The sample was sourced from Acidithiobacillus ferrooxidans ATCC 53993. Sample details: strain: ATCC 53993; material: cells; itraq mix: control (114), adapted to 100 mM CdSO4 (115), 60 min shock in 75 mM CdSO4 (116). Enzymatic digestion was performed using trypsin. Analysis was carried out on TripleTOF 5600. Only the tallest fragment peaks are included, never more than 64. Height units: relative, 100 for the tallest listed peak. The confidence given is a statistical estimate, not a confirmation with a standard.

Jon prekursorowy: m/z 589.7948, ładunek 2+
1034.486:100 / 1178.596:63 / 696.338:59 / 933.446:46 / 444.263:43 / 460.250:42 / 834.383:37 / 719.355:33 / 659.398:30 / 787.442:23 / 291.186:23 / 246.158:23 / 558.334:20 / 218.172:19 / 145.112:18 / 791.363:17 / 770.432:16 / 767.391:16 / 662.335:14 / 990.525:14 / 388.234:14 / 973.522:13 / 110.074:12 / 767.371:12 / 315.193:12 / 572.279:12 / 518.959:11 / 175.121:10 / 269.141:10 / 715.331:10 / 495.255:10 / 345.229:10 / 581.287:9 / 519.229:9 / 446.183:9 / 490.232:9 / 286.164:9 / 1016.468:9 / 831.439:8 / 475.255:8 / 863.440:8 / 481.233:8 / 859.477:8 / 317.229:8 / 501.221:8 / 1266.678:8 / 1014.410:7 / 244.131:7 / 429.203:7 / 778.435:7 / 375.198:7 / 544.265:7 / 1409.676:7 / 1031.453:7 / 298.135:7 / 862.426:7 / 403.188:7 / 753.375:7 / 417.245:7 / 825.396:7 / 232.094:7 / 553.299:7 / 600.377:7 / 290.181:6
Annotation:
cleaved tag 145.112
y1 175.121
b1 246.158
a2 317.229
b2 345.229
y4 388.234
b3 460.250
parent-NH3++ 581.287
b5 662.335
y7 719.355
b6 791.363
y8 834.383
b7 862.426
b8 933.446
parent 1178.596
Call: (itraq4)-TVDMAEAAAR
Chance of being right: 0.99
Runners-up: n/a
Chemical formula: C45[13C]3H83N14[15N]O17S
Precursor mass error: -11.2 ppm
Explained intensity: 34%
Bonds covered: 8 of 9
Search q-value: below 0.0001
Neutral mass: 1177.575 Da
Order not fixed by the main ion series: M4-A5